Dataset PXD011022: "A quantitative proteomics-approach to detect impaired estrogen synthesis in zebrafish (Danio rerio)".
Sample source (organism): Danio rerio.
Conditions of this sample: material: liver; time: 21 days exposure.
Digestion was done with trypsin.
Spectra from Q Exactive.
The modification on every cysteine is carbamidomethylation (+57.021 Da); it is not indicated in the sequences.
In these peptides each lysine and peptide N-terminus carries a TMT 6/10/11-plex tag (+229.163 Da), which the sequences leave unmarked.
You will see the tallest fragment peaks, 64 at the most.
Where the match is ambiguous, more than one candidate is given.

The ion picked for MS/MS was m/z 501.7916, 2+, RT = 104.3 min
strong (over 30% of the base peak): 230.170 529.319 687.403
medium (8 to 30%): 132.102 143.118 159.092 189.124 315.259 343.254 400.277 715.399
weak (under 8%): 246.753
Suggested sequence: LGEWVGL (0.99)
Molecular formula: C45[13C]4H76N9[15N]O12
Theoretical neutral mass: 1001.5749 Da
Intensity explained: 93%
Bonds covered: 6 of 6
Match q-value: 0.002
Measured neutral mass: 1001.569 Da
Cleavage: one end was not made by the enzyme
Fragment annotation:
- y1, 132.10
- y2, 189.12
- b1, 343.25
- b2, 400.28
- b3, 529.32
- b4, 715.40
- a1, 315.26
- a4, 687.40
- immonium W, 159.09
- cleaved tag, 230.17